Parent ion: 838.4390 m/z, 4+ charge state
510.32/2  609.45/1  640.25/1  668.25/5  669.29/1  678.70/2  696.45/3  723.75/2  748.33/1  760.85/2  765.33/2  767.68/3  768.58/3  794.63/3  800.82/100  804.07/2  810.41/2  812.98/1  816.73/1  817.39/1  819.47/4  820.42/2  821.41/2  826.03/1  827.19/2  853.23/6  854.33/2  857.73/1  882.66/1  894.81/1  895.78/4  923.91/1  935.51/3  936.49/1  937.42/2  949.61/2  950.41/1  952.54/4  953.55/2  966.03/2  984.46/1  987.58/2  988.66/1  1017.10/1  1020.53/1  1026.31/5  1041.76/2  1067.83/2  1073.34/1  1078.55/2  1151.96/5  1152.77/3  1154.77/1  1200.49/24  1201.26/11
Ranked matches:
* [Carbamidomethyl]-AFDNYNAVPPATGIVHQVNLEYLASVVHVR (prob. 0.65)
Assignments:
668.25 b(5)+
669.29 b(5)+ isotope
696.45 y(6)+
767.68 y(7)+
800.82 y(22)+++
853.23 b(7)+
854.33 b(7)+ isotope
935.51 b(8)-NH3+
936.49 b(8)-NH3+ isotope
952.54 b(8)+
953.55 b(8)+ isotope
1151.96 y(21)++
1200.49 y(22)++ or b(11)-NH3+

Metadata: The sample originates from Staphylococcus aureus subsp. aureus str. Newman. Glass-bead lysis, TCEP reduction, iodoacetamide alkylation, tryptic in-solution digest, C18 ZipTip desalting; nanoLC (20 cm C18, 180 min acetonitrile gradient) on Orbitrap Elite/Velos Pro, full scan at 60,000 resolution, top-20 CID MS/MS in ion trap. Sample conditions: strain: Newman; material: cells; medium: chemically defined medium without methionine; treatment: methionine addition after methionine deprivation; dose: 10 mM methionine; time: 240 min after methionine addition; method: Orbitrap Elite, label-free. Proteolysis: trypsin. Note that fragmentation was by CID. Expect fragment mass errors of up to 0.5 m/z.